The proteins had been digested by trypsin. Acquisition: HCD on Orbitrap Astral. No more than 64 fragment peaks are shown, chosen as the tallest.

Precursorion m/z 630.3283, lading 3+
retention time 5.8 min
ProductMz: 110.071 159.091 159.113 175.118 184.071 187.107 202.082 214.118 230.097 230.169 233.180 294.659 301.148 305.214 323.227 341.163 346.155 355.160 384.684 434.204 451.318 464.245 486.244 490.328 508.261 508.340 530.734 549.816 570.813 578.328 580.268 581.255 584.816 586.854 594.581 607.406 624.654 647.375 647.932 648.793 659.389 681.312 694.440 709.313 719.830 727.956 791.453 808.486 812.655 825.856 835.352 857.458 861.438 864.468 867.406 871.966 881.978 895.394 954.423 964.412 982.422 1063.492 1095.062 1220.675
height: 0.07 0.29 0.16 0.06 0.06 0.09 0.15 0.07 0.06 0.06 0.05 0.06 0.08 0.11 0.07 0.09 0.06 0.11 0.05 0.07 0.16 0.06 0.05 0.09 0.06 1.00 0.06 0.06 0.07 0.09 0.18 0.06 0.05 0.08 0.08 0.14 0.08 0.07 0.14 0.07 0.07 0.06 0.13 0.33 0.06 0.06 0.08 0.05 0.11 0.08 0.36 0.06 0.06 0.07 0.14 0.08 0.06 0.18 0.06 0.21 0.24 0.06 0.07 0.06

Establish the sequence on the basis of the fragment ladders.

Precursor at m/z 630.3283 and 3+, hence neutral mass 1887.963 Da.

y series read C-terminus first; origin at water plus a proton (19.018):
y1 451.318: +432.300 = K(+304.21)
y2 508.340: +57.022 = G
y3 607.406: +99.066 = V
y4 694.440: +87.034 = S
y5 808.486: +114.046 = N
MH+ - last y ion: 1080.48 = a gap, left open

b-ion series, N-terminus onward, starting at 1.007 (a proton):
b2 580.268: +579.261 = a gap that could be C(+57.02) + D, after taking off the terminal +304.21
b3 709.313: +129.045 = E
b4 895.394: +186.081 = W
b5 982.422: +87.028 = S

Given the precursor mass, the b ion at 982.422 and the y ion at 808.486 break bonds that are 99.07 apart: V

Combined: {579.261}EWSVNSVGK[+304.2071]. These steps give only the mass of each gap.

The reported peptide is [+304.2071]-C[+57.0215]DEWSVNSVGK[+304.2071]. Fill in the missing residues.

[+304.2071]-C[+57.0215]D accounts for the 579.261 gap (calc. 579.265).
Its calculated mass is 1887.965 Da, and the precursor gives 1887.963.

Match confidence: 99%
Matched peaks:
ion	m/z
Imm-W	159.09
internal SV-CO	159.11
internal NS-H2O	184.07
internal SV	187.11
internal NS	202.08
internal VN	214.12
internal SVN	301.15
intact tag	305.21
y1	451.32
y2-H2O	490.33
y2	508.34
b2	580.27
y3	607.41
precursor-NH3³⁺	624.65
a3	681.31
y4	694.44
b3	709.31
y5-NH3	791.45
y5	808.49
b4	895.39
a5	954.42
b5-H2O	964.41
b5	982.42